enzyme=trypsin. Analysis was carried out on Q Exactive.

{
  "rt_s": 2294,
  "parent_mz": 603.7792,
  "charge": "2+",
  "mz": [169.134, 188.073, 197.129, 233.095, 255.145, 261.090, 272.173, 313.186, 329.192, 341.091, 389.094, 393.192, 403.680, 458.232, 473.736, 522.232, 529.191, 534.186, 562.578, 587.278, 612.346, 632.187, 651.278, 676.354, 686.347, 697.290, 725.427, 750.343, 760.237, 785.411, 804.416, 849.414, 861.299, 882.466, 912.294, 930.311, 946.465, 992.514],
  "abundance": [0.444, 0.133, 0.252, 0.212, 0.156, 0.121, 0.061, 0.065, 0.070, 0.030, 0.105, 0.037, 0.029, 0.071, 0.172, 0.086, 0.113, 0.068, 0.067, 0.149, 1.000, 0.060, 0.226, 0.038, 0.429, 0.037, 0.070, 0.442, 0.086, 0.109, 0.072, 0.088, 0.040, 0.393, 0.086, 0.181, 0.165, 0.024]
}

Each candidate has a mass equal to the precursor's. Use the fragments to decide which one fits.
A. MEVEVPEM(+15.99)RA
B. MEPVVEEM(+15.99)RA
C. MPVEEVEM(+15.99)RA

Select B (MEPVVEEM(+15.99)RA). The matched b and y ions number 5 for A, 8 for B and 3 for C.

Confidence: firm
Ion assignments: 233.10: a2, 261.09: b2, 329.19: y3-64, 393.19: y3, 458.23: y4-64, 473.74: y8^2+, 522.23: y4, 587.28: y5-64, 651.28: y5, 686.35: y6-64, 750.34: y6, 785.41: y7-64, 849.41: y7, 882.47: y8-64, 946.47: y8